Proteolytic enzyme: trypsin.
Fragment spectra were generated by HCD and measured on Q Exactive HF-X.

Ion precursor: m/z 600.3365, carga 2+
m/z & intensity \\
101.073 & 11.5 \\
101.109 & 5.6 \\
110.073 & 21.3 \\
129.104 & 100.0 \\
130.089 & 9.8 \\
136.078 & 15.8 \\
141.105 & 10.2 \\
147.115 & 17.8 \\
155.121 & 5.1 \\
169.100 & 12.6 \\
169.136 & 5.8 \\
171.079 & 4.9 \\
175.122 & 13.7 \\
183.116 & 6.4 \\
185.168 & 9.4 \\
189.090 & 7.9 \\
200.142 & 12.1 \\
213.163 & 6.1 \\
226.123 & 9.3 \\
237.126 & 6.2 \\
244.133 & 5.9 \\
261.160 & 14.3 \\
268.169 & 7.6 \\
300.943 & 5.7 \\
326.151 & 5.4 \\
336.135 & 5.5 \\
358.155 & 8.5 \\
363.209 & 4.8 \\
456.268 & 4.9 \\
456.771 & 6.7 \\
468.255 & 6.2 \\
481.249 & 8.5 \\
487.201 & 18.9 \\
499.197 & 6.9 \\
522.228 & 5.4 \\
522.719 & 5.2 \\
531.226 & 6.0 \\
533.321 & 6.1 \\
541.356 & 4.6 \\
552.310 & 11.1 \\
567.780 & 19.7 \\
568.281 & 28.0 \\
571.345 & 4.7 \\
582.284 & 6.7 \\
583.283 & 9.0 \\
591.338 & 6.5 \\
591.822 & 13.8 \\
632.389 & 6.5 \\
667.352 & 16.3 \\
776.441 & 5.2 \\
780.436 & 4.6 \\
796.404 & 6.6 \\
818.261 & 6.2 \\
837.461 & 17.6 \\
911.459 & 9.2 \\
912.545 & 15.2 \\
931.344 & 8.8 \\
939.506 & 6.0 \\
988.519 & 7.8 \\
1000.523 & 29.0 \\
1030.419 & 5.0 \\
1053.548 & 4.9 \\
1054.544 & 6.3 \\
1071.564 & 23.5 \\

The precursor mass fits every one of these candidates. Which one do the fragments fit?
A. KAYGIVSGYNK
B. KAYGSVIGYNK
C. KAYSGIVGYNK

A - KAYGIVSGYNK. The number of matched b and y ions is 14 for A, 12 for B and 11 for C.

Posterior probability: 0.99
Assignments: y1-H2O at 129.104; y9 at 1000.523; y5 at 568.281; y10 at 1071.564; y1 at 147.115; y8 at 837.461; y6 at 667.352; imm. Y at 136.078; y2 at 261.160; prec-NH3^2 at 591.822; b2 at 200.142; y1-NH3 at 130.089; y4 at 481.249; b6 at 632.389; b2-NH3 at 183.116; y10-NH3 at 1054.544; b5 at 533.321; b9 at 939.506; y2-NH3 at 244.133; a1 at 101.109; b8 at 776.441; b10 at 1053.548; b3 at 363.209; y7 at 780.436